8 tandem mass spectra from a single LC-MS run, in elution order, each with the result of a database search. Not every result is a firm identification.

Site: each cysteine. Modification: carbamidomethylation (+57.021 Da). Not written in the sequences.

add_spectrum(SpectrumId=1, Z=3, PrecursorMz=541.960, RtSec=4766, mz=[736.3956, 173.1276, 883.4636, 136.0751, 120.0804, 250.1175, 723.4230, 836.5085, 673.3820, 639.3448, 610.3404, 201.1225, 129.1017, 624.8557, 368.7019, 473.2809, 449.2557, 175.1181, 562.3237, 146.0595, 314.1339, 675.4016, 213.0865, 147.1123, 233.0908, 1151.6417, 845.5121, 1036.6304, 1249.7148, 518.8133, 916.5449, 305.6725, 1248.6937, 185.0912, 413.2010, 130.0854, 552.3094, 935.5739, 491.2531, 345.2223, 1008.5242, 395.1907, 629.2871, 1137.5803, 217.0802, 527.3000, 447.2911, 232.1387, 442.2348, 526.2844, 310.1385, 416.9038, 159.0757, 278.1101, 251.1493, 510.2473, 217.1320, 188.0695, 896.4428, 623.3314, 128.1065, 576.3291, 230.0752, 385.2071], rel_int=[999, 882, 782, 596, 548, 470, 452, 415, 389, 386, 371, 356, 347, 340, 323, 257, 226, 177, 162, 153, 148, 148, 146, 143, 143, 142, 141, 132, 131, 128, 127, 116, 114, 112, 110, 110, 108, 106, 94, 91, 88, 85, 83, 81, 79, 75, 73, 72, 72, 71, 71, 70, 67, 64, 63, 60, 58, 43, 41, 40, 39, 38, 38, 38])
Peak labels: 136.0751 is Y immonium | 175.1181 is y1 | 232.1387 is y2 | 250.1175 is a2 | 278.1101 is b2 | 305.6725 is y5++ | 310.1385 is int(PPD) | 314.1339 is int(PDT) | 345.2223 is y3 | 413.2010 is int(PDTV) | 416.9038 is y11+++ | 449.2557 is y12+++ | 473.2809 is y4 | 518.8133 is y9++ | 526.2844 is int(PDTVI) | 576.3291 is y10++ | 610.3404 is y5 | 624.8557 is y11++ | 673.3820 is y12++ | 723.4230 is y6 | 836.5085 is y7 | 935.5739 is y8 | 1036.6304 is y9 | 1151.6417 is y10 | 1248.6937 is y11
Putative peptide: NYPPDTVILHQIGR as its M+1 isotope - 99%

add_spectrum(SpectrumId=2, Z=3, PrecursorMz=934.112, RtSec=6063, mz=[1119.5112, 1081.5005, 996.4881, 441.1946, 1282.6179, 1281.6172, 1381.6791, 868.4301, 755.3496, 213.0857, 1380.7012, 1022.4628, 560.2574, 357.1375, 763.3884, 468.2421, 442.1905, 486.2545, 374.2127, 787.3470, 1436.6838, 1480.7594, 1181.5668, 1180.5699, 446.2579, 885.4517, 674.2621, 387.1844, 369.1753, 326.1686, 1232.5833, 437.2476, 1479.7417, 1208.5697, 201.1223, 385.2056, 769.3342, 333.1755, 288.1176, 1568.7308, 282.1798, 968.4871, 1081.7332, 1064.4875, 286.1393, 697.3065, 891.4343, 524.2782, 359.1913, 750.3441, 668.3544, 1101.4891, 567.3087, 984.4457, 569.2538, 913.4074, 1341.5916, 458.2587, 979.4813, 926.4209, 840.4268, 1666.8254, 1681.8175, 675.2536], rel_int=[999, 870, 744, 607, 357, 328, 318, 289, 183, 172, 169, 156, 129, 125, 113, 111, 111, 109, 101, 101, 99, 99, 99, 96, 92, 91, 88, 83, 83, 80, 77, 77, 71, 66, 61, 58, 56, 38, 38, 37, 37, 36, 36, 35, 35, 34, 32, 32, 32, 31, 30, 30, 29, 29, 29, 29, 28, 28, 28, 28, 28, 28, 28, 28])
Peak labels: 282.1798 is b3-H2O | 326.1686 is int(PDL) | 333.1755 is y3 | 357.1375 is int(PSGD) | 369.1753 is b7-H2O++ | 437.2476 is b4 | 441.1946 is int(PDLD) | 446.2579 is y4 | 524.2782 is b5 | 560.2574 is y11++ | 755.3496 is b7 | 763.3884 is y7 | 868.4301 is b8 | 968.4871 is a9 | 996.4881 is b9 | 1022.4628 is y10 | 1101.4891 is y11-H2O | 1119.5112 is y11 | 1180.5699 is a11 | 1181.5668 is a11 isotope | 1208.5697 is b11 | 1232.5833 is y12 | 1436.6838 is b13
Putative peptide: SVIHSCALQPDLDMLPSGDSTEIGEK as its M+1 isotope - 99%
Protein: ABCC9 (MEDL_63828, A0A8S3VBW3)

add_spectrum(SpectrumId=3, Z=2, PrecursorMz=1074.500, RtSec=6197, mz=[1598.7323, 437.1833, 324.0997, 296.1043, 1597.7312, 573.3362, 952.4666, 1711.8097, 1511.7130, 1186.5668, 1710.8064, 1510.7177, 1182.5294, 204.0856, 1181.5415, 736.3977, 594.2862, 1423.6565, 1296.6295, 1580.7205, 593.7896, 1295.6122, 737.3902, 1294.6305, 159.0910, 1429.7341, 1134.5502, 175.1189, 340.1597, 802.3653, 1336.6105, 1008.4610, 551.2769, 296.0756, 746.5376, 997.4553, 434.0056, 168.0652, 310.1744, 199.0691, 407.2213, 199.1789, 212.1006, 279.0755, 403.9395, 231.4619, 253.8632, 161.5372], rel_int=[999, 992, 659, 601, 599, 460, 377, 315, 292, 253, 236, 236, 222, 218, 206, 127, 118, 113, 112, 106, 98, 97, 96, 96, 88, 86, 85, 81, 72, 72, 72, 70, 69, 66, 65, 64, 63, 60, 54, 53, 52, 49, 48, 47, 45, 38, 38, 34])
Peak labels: 175.1189 is y1 | 296.1043 is a2 | 324.0997 is b2 | 437.1833 is b3 | 573.3362 is y5 | 736.3977 is y6 | 952.4666 is y8 | 1181.5415 is y10 | 1294.6305 is y11 | 1423.6565 is y12 | 1510.7177 is y13 | 1511.7130 is y13 isotope | 1580.7205 is y14-NH3 | 1597.7312 is y14 | 1598.7323 is y14 isotope | 1710.8064 is y15 | 1711.8097 is y15 isotope
Putative peptide: CYLISSELNDSEYPTSLR as its M+1 isotope - 99%
Protein: Uncharacterized protein (MEDL_13645, A0A8S3QV53)

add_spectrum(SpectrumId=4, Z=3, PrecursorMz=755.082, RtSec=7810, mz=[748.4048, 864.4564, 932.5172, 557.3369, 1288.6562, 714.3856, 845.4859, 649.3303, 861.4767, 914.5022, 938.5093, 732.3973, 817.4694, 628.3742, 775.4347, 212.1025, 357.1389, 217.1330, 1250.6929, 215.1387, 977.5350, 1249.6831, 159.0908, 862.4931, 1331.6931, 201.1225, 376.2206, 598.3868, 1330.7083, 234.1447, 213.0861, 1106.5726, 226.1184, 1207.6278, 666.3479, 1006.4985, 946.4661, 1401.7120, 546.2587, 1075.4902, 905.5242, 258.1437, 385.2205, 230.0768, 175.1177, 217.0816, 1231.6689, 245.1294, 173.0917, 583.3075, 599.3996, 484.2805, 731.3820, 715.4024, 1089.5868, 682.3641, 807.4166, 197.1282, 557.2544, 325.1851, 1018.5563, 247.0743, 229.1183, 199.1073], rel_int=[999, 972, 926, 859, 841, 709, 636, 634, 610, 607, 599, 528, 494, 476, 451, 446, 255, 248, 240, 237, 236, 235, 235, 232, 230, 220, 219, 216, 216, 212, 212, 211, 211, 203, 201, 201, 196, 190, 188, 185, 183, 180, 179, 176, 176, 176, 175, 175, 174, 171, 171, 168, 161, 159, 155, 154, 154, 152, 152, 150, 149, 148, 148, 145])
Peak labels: 197.1282 is int(TL-H2O) | 201.1225 is int(LS) | 215.1387 is int(TL) | 229.1183 is int(LD) | 258.1437 is y2-NH3 | 357.1389 is int(PSGD) | 376.2206 is y3 | 385.2205 is b3 | 484.2805 is b4 | 583.3075 is int(PSGDLI) | 649.3303 is y5 | 714.3856 is b6-H2O | 731.3820 is y6-NH3 | 732.3973 is b6 | 748.4048 is y6 | 807.4166 is y15-H2O++ | 845.4859 is b7 | 861.4767 is y7 | 914.5022 is b8-H2O | 932.5172 is b8 | 1089.5868 is y9 | 1288.6562 is b12 | 1330.7083 is y12 | 1401.7120 is b13
Putative peptide: RLDVFTLSPSGDLIVCITQK as its M+1 isotope - 99%
Protein: Uncharacterized protein (MEDL_53270, A0A8S3UF80)

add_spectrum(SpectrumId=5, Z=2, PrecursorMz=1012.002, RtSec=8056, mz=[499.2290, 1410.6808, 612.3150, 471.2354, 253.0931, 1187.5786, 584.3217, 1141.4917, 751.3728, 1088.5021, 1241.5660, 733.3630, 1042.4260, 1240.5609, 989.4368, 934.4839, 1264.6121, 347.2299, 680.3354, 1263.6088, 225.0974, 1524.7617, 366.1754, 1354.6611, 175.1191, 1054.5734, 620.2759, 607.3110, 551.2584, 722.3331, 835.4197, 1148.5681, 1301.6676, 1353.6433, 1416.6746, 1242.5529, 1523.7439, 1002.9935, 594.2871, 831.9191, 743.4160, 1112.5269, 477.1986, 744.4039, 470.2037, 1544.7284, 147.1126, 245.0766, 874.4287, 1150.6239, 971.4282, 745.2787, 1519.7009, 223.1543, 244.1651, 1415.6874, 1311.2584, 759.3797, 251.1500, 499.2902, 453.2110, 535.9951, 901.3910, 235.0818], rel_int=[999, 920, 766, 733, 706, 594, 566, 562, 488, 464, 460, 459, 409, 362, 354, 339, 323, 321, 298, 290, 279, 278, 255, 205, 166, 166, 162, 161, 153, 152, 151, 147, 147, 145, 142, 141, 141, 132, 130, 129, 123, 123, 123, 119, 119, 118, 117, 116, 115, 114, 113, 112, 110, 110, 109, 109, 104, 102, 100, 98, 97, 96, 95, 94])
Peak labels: 147.1126 is y1 | 223.1543 is int(HI-CO) | 225.0974 is int(DH-CO) | 245.0766 is int(DE) | 251.1500 is int(HI) | 253.0931 is int(DH) | 347.2299 is y3 | 366.1754 is int(DHI) | 471.2354 is a4 | 477.1986 is int(FDDV) | 499.2290 is b4 | 584.3217 is a5 | 594.2871 is b10++ | 607.3110 is y5 | 612.3150 is b5 | 722.3331 is y6 | 759.3797 is b6 | 835.4197 is y7 | 934.4839 is y8 | 971.4282 is b8-H2O | 989.4368 is b8 | 1002.9935 is parent-NH3++ | 1088.5021 is b9 | 1148.5681 is y10 | 1187.5786 is b10 | 1263.6088 is y11 | 1264.6121 is y11 isotope | 1410.6808 is y12 | 1415.6874 is b12 | 1523.7439 is y13 | 1544.7284 is b13
Putative peptide: FVDHIFDDVVIDEMTVK as its M+1 isotope - 99%

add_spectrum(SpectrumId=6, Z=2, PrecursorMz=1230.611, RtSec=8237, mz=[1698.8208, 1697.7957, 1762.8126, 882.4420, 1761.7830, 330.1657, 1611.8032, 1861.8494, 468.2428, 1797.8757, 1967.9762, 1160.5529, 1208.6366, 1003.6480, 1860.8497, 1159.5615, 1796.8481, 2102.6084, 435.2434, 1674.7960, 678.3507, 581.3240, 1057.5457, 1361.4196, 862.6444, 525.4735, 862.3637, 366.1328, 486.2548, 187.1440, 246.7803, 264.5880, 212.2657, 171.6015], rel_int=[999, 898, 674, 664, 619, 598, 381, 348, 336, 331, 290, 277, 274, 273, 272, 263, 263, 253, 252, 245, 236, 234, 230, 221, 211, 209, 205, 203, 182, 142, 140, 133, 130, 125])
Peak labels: 187.1440 is a2 | 330.1657 is b3 | 435.2434 is y3 | 468.2428 is b5-H2O | 486.2548 is b5 | 581.3240 is b6-H2O | 678.3507 is y6 | 882.4420 is y8 | 1159.5615 is y10 | 1208.6366 is y11-CH4SO | 1674.7960 is y15 | 1761.7830 is y16 | 1860.8497 is y17 | 1861.8494 is y17 isotope
Putative peptide: TIDVGIVSSEDALNYGFSGVM[Oxidation]LR as its M+1 isotope - 90%

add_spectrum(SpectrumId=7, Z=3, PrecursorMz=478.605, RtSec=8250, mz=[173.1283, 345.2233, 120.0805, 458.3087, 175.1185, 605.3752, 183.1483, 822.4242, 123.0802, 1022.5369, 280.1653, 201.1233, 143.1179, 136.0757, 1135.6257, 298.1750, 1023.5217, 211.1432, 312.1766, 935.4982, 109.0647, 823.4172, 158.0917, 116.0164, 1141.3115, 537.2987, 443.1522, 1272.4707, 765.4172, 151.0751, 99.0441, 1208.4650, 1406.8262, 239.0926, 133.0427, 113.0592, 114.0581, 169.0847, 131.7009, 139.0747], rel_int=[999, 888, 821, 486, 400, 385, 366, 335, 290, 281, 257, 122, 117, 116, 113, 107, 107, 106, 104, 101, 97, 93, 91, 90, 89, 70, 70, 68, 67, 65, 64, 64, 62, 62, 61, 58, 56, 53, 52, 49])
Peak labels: 120.0805 is F immonium | 133.0427 is C(cam) immonium | 158.0917 is y1-NH3 | 173.1283 is a2 | 175.1185 is y1 | 183.1483 is int(LP-CO) | 201.1233 is b2 | 211.1432 is int(LP) | 280.1653 is b3-H2O | 298.1750 is b3 | 345.2233 is y3 | 458.3087 is y4 | 605.3752 is y5 | 765.4172 is y6 | 822.4242 is y7 | 935.4982 is y8 | 1022.5369 is y9 | 1135.6257 is y10
Putative peptide: SLPLSIGCFIGLR as its M+1 isotope - 99%
Protein: OCIA domain-containing protein (MEDL_19225, A0A8S3R6L1)

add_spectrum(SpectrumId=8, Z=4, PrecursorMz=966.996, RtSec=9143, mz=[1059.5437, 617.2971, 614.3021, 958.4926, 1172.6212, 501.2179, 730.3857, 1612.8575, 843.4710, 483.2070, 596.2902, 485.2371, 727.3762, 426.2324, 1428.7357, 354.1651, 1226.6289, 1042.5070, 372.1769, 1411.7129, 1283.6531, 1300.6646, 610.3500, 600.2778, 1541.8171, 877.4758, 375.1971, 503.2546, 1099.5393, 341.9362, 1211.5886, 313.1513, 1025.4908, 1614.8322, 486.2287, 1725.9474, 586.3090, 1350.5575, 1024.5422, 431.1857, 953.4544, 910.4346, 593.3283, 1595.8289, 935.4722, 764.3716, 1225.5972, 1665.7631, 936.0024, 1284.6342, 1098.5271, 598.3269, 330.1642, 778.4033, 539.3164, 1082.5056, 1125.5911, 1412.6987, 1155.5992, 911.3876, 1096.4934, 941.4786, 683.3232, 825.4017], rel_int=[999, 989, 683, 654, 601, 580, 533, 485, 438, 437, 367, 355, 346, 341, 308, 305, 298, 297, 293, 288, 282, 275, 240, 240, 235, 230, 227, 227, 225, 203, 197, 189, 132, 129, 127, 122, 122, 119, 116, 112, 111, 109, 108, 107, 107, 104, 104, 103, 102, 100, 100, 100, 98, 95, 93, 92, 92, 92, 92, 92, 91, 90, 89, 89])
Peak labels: 313.1513 is int(PTN) | 330.1642 is int(ISE) | 354.1651 is b3-H2O | 372.1769 is b3 | 375.1971 is y3 | 426.2324 is int(PTNL) | 483.2070 is b4-H2O | 485.2371 is int(INEQ) | 486.2287 is y4-NH3 | 501.2179 is b4 | 503.2546 is y4 | 539.3164 is int(PTNLI) | 586.3090 is a5 | 596.2902 is b5-H2O | 600.2778 is y5-NH3 | 610.3500 is int(PTNLIA) | 614.3021 is b5 | 617.2971 is y5 | 727.3762 is b6 | 730.3857 is y6 | 843.4710 is y7 | 958.4926 is y8 | 1042.5070 is y9-NH3 | 1059.5437 is y9 | 1098.5271 is b9 | 1099.5393 is b9 isotope | 1155.5992 is y10-NH3 | 1172.6212 is y10 | 1283.6531 is y23++ | 1411.7129 is y12-NH3 | 1428.7357 is y12 | 1541.8171 is y13 | 1595.8289 is y14-NH3 | 1612.8575 is y14 | 1725.9474 is y15
Putative peptide: ELEEIINEQISEGNDPTNLIALQQITDLLNQNNK as its M+1 isotope - 75%; else ELEEIINEQISEGN[Deamidated]DPTNLIALQQITDLLNQNNK - 10%; else ELEEIINEQISEGNDPTN[Deamidated]LIALQQITDLLNQNNK - 10%
The 1 Da shift has two readings: isotope or deamidation.
Protein: ADD (MEDL_12448, A0A8S3QPR8)

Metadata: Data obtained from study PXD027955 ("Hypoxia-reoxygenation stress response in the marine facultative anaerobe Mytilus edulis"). Origin (species): Mytilus edulis. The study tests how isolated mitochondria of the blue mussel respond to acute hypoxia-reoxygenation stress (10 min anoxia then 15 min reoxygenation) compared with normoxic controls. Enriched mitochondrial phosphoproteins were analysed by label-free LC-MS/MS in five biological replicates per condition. Sample conditions: material: digestive gland mitochondria; extract: phosphoprotein enrichment; treatment: hypoxia-reoxygenation (10 min anoxia, 15 min reoxygenation). enzyme=trypsin. The mass spectrometer used for acquisition was Q Exactive.